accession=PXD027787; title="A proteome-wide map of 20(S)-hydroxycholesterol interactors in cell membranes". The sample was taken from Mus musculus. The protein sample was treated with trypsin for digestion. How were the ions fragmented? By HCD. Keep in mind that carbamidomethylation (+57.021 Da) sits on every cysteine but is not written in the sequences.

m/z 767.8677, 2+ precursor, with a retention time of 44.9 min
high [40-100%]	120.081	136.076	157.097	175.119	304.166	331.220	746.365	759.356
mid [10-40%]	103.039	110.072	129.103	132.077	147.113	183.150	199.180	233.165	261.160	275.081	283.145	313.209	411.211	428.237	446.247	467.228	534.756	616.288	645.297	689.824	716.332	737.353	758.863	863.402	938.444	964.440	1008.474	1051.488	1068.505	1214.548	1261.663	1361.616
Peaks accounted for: 175.12 (y1) | 331.22 (y2) | 446.25 (y3) | 1068.51 (y9) | 534.76 (y9++) | 616.29 (y10++) | 689.82 (y11++) | 157.10 (b1) | 304.17 (b2) | 467.23 (b3) | 313.21 (y2-H2O) | 428.24 (y3-H2O) | 645.30 (y5-NH3) | 716.33 (y6-NH3) | 863.40 (y7-NH3) | 964.44 (y8-NH3) | 1051.49 (y9-NH3) | 1214.55 (y10-NH3) | 1361.62 (y11-NH3) | 129.10 (a1) | 758.86 (parent-H2O++) | 759.36 (parent-NH3++) | 120.08 (Imm-F) | 136.08 (Imm-Y)
Match: (carb)-LFYSTFATDDRR, 0.90
Monoisotopic mass: 1533.7212 Da; Mass error: -0.2 ppm; Matched intensity: 72%; Bonds covered: 6 of 11; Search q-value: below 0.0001; From protein: Enoyl-CoA hydratase, mitochondrial (Echs1, Q8BH95); Species: Mus musculus; Observed mass: 1533.721 Da